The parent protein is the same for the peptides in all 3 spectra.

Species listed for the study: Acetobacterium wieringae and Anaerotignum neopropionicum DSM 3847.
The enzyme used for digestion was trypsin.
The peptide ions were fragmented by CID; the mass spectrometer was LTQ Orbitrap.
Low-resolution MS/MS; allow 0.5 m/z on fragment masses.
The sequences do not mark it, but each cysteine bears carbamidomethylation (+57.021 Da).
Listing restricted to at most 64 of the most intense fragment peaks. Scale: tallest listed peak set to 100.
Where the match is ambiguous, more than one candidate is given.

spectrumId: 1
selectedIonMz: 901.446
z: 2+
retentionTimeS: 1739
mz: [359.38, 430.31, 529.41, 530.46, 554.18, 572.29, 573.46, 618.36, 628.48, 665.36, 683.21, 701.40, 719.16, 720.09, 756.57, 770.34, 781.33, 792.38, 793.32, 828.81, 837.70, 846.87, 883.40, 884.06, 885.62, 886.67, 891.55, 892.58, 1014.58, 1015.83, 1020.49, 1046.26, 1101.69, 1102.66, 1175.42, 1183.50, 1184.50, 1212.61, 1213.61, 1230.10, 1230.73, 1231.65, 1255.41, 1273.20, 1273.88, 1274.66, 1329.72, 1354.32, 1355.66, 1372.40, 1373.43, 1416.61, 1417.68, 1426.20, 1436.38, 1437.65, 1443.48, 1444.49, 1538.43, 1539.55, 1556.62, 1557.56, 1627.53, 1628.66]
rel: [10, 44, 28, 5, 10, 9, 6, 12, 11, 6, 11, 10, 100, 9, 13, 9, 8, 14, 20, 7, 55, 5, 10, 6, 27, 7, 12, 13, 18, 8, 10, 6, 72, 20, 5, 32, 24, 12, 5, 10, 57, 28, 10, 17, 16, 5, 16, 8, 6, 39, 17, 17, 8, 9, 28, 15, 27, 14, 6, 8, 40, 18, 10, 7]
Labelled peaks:
359.38 → y3 +IAR
430.31 → y4 +A
529.41 → y5 +V
628.48 → y6 +V
756.57 → y7 +Q
885.62 → y8 +E
1014.58 → y9 +E
1101.69 → y10 +S
1230.73 → y11 +E
1329.72 → y12 +V
665.36 → y12 2+
1416.61 → y13 +S
837.70 → y15 2+ +PC
572.29 → b6
701.40 → b7 +E
1046.26 → b10 +SEE
1372.40 → b13 +QVV
1443.48 → b14 +A
1556.62 → b15 +I
1212.61 → y11-H2O
554.18 → b6-H2O
683.21 → b7-H2O
770.34 → b8-H2O
1255.41 → b12-H2O
1355.66 → b13-NH3
892.58 → prec-H2O 2+
530.46 → y5 isotope
886.67 → y8 isotope
1102.66 → y10 isotope
1231.65 → y11 isotope
1373.43 → b13 isotope
1417.68 → y13 isotope
1444.49 → b14 isotope
1557.56 → b15 isotope
Putative peptide: AGPCSVESEEQVVAIAR - 0.99

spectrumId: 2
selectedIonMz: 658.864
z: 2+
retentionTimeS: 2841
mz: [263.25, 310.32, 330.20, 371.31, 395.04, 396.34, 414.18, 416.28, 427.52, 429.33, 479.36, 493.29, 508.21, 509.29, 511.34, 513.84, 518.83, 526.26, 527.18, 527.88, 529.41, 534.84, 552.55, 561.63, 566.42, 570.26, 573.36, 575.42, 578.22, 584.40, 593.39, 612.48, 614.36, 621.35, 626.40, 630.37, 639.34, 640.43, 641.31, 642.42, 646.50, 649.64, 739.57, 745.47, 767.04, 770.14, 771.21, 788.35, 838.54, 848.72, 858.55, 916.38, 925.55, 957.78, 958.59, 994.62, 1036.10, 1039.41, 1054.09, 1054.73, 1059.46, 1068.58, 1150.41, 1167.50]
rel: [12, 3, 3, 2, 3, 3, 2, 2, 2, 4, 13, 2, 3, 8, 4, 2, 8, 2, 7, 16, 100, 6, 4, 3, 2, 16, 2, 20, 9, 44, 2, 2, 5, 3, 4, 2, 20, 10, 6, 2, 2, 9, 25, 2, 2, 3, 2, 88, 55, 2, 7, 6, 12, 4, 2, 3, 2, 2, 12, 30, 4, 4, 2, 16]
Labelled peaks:
263.25 → y2 +LM
479.36 → y4 +SE
578.22 → y5 +V
788.35 → y7 +PI
416.28 → b4
529.41 → b5 +L
626.40 → b6 +P
739.57 → b7 +I
838.54 → b8 +V
925.55 → b9 +S
1054.73 → b10 +E
527.88 → b10 2+
1167.50 → b11 +L
584.40 → b11 2+
511.34 → b5-H2O
Putative peptide: KETGLPIVSELM - 0.99

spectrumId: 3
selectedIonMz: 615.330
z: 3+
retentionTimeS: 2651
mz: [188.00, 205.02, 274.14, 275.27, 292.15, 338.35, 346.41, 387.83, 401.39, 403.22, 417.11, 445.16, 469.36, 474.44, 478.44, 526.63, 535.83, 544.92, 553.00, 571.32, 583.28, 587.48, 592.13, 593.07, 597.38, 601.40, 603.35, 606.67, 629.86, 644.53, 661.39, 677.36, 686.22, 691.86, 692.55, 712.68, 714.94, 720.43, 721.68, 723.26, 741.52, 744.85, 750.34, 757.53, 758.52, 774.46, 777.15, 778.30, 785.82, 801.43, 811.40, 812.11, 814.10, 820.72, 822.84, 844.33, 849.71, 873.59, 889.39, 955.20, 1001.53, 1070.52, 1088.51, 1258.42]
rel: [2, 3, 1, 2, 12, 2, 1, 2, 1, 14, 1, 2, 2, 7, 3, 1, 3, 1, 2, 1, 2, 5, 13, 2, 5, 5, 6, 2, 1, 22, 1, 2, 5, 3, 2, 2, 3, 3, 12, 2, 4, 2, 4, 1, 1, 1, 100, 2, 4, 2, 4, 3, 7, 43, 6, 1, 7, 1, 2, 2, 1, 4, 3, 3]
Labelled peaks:
205.02 → y1 +W
292.15 → y2 +S
478.44 → y9 2+
1070.52 → y10 +D
535.83 → y10 2+
592.13 → y11 2+ +I
889.39 → b8
691.86 → b13 2+
720.43 → b14 2+ +G
777.15 → b15 2+ +L
820.72 → b16 2+ +S
583.28 → y11-H2O 2+
801.43 → y15-H2O 2+
811.40 → b16-H2O 2+
Putative peptide: SHLPIIIDPSHATGLSW - 0.99

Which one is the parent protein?
3-deoxy-7-phosphoheptulonate synthase (aroF, A0A1F2PIE3, Acetobacterium wieringae).

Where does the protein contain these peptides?
AGPCSVESEEQVVAIAR (99-115), KETGLPIVSELM (155-166), SHLPIIIDPSHATGLSW (261-277).

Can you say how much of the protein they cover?
14% (46 of 336 residues).